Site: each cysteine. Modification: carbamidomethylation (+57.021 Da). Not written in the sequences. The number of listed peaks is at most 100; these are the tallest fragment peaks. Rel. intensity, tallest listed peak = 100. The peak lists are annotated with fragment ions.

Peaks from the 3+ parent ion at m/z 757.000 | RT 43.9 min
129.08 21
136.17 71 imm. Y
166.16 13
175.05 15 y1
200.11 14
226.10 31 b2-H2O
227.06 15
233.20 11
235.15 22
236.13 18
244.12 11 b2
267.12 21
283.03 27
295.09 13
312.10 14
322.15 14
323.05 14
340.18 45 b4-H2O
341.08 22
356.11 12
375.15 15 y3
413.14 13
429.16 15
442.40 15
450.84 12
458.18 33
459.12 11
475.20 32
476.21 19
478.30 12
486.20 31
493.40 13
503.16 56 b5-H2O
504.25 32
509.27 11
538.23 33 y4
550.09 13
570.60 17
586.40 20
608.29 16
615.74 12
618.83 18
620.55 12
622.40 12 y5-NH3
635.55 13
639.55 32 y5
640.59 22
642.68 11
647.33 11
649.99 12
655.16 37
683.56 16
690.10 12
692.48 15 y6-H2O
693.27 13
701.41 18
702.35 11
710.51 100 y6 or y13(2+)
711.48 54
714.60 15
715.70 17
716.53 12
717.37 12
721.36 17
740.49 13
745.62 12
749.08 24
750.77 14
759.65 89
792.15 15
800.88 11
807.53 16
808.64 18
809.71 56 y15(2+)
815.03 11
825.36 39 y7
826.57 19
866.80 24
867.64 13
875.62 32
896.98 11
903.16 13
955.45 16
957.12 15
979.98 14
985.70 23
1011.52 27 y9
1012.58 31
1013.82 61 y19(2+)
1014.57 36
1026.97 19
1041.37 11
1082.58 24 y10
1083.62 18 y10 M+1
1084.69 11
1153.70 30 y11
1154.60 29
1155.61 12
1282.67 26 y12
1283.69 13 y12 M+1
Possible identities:
1) ENGGYMTPHEAAGEDATYISR [99%]
Share of listed intensity explained: 33%
Bonds covered: 11 of 20
Precursor neutral mass: 2267.978 Da

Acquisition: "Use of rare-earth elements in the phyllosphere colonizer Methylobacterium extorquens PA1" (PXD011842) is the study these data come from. The analysed material came from Methylorubrum extorquens PA1. Sample details: strain: PA1; material: bacterial cells; setting: in planta (Arabidopsis thaliana phyllosphere). The protease here was trypsin. Note that the data were acquired on Orbitrap Fusion with HCD fragmentation. Fragment m/z values are accurate only to about 0.5.